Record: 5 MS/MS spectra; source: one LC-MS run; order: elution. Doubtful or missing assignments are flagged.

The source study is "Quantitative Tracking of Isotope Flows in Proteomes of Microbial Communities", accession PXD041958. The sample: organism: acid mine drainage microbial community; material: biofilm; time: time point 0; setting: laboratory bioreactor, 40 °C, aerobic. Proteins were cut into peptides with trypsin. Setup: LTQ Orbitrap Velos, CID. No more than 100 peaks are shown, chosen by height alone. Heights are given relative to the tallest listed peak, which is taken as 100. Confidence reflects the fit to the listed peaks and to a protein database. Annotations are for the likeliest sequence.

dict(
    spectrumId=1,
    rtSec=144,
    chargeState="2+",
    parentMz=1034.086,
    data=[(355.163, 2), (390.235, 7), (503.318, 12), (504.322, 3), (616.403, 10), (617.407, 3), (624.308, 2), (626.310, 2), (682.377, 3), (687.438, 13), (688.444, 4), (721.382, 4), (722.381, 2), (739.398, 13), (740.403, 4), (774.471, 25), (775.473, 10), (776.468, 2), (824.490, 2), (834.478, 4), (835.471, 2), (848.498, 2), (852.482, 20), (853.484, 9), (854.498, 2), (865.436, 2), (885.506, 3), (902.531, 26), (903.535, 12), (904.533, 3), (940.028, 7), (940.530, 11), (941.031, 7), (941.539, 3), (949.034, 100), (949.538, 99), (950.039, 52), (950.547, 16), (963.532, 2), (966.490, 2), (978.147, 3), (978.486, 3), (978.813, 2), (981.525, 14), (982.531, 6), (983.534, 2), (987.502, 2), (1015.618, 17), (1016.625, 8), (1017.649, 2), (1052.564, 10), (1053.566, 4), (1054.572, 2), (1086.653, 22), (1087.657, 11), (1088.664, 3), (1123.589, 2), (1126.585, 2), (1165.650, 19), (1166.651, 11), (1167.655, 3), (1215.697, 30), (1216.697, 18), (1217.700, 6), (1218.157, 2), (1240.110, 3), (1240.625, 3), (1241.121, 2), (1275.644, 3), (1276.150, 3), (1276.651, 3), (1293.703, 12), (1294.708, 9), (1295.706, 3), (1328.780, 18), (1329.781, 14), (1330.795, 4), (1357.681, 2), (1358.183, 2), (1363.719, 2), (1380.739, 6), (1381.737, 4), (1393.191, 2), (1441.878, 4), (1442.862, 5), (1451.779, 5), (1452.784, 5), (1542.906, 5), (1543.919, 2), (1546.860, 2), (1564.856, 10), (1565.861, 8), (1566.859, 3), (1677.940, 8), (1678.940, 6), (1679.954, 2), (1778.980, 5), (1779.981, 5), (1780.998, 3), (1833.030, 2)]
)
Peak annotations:
- 390.235: y4
- 503.318: y5 +L
- 616.403: y6 +I
- 687.438: y7 +A
- 774.471: y8 +S
- 902.531: y9 +Q
- 1015.618: y10 +L
- 1086.653: y11 +A
- 1215.697: y12 +E
- 1328.780: y13 +I
- 1542.906: y15 +TL
- 949.034: y18²⁺ +PQE
- 626.310: b6
- 739.398: b7 +L
- 852.482: b8 +I
- 981.525: b9 +E
- 1052.564: b10 +A
- 1165.650: b11 +L
- 1293.703: b12 +Q
- 1380.739: b13 +S
- 1451.779: b14 +A
- 1564.856: b15 +I
- 1677.940: b16 +L
- 1778.980: b17 +T
- 885.506: y9-NH3
- 940.028: y18-H2O²⁺
- 940.530: y18-NH3²⁺
- 721.382: b7-H2O
- 834.478: b8-H2O
- 1363.719: b13-NH3
- 1546.860: b15-H2O
- 824.490: a8
- 355.163: internal-PQE
- 682.377: internal-PQETLI
- 504.322: y5 M+1
- 617.407: y6 M+1
- 688.444: y7 M+1
- 722.381: b7-H2O M+1
- 740.403: b7 M+1
- 775.473: y8 M+1
- 853.484: b8 M+1
- 903.535: y9 M+1
- 904.533: y9 M+2
- 941.031: y18-NH3²⁺ M+1
- 941.539: y18-NH3²⁺ M+2
- 949.538: y18²⁺ M+1
- 950.039: y18²⁺ M+2
- 950.547: y18²⁺ M+3
- 982.531: b9 M+1
- 983.534: b9 M+2
- 1016.625: y10 M+1
- 1053.566: b10 M+1
- 1054.572: b10 M+2
- 1087.657: y11 M+1
- 1088.664: y11 M+2
- 1166.651: b11 M+1
- 1167.655: b11 M+2
- 1216.697: y12 M+1
- 1217.700: y12 M+2
- 1294.708: b12 M+1
- 1295.706: b12 M+2
- 1329.781: y13 M+1
- 1330.795: y13 M+2
- 1381.737: b13 M+1
- 1452.784: b14 M+1
- 1543.919: y15 M+1
- 1565.861: b15 M+1
- 1566.859: b15 M+2
- 1678.940: b16 M+1
- 1679.954: b16 M+2
- 1779.981: b17 M+1
- 1780.998: b17 M+2
Match: GIPQETLIEALQSAILTAAK
Estimated probability: 99%
Other contenders: none in contention
Calculated monoisotopic mass: 2066.1623 Da | Backbone bonds with an ion: 14 of 19 | Observed mass: 2066.157 Da | Residues the ladder does not order: G1-I2, P3-E5, A18-K20

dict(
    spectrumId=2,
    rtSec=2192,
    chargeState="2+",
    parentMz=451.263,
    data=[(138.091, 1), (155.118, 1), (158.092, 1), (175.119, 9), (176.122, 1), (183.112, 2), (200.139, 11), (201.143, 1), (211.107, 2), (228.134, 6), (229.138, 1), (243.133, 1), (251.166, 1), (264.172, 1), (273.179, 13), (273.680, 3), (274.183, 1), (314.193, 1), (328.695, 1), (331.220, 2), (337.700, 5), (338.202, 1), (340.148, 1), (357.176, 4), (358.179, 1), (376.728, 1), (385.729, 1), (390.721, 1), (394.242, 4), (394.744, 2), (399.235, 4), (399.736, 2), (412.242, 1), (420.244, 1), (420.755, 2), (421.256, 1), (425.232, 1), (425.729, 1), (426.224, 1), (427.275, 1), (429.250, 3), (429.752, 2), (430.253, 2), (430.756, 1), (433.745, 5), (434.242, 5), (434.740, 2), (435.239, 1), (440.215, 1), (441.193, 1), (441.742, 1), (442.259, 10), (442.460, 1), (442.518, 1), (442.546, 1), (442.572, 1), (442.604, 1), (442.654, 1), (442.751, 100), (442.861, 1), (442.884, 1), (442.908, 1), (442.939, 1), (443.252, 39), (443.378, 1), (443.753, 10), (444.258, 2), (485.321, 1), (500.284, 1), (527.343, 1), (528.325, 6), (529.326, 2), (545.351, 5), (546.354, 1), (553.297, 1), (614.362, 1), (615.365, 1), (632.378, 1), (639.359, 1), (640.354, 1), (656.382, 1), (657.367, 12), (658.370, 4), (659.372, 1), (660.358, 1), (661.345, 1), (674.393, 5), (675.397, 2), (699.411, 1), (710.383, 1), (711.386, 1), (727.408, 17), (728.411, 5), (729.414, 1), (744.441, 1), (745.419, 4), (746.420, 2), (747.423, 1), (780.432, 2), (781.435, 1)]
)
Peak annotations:
- 175.119: y1 +R
- 331.220: y2 +R
- 545.351: y4 +TI
- 273.179: y4²⁺
- 674.393: y5 +E
- 337.700: y5²⁺
- 394.242: y6²⁺ +L
- 228.134: b2 +NL
- 357.176: b3 +E
- 727.408: b6 +TIR
- 158.092: y1-NH3
- 314.193: y2-NH3
- 427.275: y3-NH3
- 527.343: y4-H2O
- 528.325: y4-NH3
- 264.172: y4-H2O²⁺
- 656.382: y5-H2O
- 657.367: y5-NH3
- 328.695: y5-H2O²⁺
- 385.729: y6-NH3²⁺
- 211.107: b2-NH3
- 340.148: b3-NH3
- 440.215: b4-H2O
- 441.193: b4-NH3
- 553.297: b5-H2O
- 710.383: b6-NH3
- 200.139: a2
- 699.411: a6
- 442.259: p-H2O²⁺
- 442.751: p-NH3²⁺
- 243.133: internal-LE
- 500.284: internal-ETIR
- 176.122: y1 M+1
- 201.143: a2 M+1
- 229.138: b2 M+1
- 273.680: y4²⁺ M+1
- 274.183: y4²⁺ M+2
- 338.202: y5²⁺ M+1
- 358.179: b3 M+1
- 394.744: y6²⁺ M+1
- 529.326: y4-NH3 M+1
- 546.354: y4 M+1
- 658.370: y5-NH3 M+1
- 659.372: y5-NH3 M+2
- 675.397: y5 M+1
- 711.386: b6-NH3 M+1
- 728.411: b6 M+1
- 729.414: b6 M+2
Match: NLETIRR
Estimated probability: 75%
Other contenders: none in contention
Observed mass: 900.511 Da

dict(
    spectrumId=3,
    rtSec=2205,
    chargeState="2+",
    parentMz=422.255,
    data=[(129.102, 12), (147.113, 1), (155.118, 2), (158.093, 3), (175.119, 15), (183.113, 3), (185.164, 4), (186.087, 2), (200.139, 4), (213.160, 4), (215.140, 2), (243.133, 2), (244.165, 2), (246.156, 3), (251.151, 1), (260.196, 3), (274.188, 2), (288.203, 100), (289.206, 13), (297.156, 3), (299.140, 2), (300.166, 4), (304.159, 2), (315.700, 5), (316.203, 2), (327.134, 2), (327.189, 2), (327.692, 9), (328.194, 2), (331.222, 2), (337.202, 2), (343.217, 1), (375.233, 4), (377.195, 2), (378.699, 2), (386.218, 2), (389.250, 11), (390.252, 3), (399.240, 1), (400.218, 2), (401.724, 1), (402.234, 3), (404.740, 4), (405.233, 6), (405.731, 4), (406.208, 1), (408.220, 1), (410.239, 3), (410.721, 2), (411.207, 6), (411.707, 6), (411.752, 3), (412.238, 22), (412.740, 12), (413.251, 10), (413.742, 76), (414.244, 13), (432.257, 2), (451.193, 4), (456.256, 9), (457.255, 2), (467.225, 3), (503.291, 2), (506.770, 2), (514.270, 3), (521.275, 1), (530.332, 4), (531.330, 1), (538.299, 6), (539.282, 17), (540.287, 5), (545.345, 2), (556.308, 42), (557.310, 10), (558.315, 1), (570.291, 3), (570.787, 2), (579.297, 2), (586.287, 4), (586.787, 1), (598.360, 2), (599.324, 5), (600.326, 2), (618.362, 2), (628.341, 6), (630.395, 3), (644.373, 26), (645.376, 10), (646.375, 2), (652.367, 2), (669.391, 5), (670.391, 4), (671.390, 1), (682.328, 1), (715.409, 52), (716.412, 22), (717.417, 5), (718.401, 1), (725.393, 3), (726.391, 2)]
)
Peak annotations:
- 175.119: y1 +R
- 288.203: y2 +I
- 530.332: y4 +LE
- 644.373: y5 +N
- 715.409: y6 +A
- 200.139: b2 +KA
- 556.308: b5 +NLE
- 669.391: b6 +I
- 158.093: y1-NH3
- 400.218: y3-NH3
- 183.113: b2-NH3
- 297.156: b3-NH3
- 410.239: b4-NH3
- 538.299: b5-H2O
- 539.282: b5-NH3
- 652.367: b6-NH3
- 413.251: p-H2O²⁺
- 413.742: p-NH3²⁺
- 186.087: internal-AN
- 215.140: internal-LE-CO
- 243.133: internal-LE
- 289.206: y2 M+1
- 414.244: p-NH3²⁺ M+1
- 531.330: y4 M+1
- 540.287: b5-NH3 M+1
- 557.310: b5 M+1
- 558.315: b5 M+2
- 645.376: y5 M+1
- 646.375: y5 M+2
- 670.391: b6 M+1
- 671.390: b6 M+2
- 716.412: y6 M+1
- 717.417: y6 M+2
Match: KANLEIR
Estimated probability: 60%
Other contenders: none in contention
Observed mass: 842.495 Da

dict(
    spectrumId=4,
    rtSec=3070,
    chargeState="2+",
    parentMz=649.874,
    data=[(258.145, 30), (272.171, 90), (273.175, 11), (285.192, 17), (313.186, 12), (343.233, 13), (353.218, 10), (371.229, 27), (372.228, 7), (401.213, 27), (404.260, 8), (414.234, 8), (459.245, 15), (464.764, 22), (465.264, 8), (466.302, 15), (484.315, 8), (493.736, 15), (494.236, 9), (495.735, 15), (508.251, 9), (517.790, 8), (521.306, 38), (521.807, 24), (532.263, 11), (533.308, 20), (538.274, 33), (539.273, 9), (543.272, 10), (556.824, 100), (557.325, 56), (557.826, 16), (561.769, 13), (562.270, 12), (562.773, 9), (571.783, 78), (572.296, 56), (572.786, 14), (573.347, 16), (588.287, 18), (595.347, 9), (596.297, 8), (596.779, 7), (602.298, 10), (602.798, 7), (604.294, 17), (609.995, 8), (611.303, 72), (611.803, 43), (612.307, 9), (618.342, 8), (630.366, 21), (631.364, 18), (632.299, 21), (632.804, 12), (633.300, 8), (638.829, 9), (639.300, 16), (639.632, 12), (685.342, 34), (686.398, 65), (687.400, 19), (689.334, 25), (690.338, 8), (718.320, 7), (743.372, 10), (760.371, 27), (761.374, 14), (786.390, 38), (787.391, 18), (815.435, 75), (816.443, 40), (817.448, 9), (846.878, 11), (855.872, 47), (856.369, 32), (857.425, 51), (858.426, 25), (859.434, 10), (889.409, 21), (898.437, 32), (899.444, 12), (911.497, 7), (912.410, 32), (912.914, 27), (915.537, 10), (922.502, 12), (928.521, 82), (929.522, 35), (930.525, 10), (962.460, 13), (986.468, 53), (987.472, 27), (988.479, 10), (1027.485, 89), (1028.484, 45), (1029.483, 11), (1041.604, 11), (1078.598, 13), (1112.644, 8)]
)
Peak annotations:
- 404.260: y3 +TKR
- 686.398: y6 +NPA
- 815.435: y7 +E
- 928.521: y8 +L
- 464.764: y8²⁺
- 1041.604: y9 +I
- 521.306: y9²⁺
- 1112.644: y10 +A
- 556.824: y10²⁺
- 258.145: b3 +SVA
- 371.229: b4 +I
- 484.315: b5 +L
- 911.497: y8-NH3
- 353.218: b4-H2O
- 466.302: b5-H2O
- 595.347: b6-H2O
- 343.233: a4
- 372.228: b4 M+1
- 465.264: y8²⁺ M+1
- 521.807: y9²⁺ M+1
- 557.325: y10²⁺ M+1
- 557.826: y10²⁺ M+2
- 687.400: y6 M+1
- 816.443: y7 M+1
- 817.448: y7 M+2
- 929.522: y8 M+1
- 930.525: y8 M+2
Match: SVAILENPATKR
Estimated probability: 90%
Other contenders: none in contention
Calculated monoisotopic mass: 1297.7354 Da | Backbone bonds with an ion: 6 of 11 | Observed mass: 1297.733 Da | Residues the ladder does not order: S1-V2, N7-A9, T10-R12

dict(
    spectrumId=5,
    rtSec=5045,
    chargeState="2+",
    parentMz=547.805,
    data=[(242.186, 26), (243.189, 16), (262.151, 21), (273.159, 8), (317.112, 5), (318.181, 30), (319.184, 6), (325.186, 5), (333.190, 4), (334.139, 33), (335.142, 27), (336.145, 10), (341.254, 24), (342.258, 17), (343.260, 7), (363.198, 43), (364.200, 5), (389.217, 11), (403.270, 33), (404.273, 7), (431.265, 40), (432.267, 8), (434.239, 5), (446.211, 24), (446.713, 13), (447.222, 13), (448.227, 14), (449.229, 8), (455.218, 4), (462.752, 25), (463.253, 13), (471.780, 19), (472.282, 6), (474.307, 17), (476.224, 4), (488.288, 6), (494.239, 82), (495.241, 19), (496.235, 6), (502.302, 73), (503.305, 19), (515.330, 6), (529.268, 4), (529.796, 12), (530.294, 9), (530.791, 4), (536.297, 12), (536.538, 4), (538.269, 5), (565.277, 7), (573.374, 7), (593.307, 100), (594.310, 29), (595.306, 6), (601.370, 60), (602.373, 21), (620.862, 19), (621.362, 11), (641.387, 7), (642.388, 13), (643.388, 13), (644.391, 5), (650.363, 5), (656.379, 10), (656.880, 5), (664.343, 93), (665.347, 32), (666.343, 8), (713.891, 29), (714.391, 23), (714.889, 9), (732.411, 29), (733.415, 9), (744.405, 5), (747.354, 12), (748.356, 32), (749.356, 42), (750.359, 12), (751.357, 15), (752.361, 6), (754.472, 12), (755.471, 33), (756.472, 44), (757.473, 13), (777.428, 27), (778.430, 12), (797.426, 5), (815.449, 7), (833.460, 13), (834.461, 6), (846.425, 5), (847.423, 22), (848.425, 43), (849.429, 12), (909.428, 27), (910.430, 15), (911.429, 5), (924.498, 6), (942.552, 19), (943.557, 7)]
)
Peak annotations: no ion series assigned
Match: not identified
Observed mass: 1093.595 Da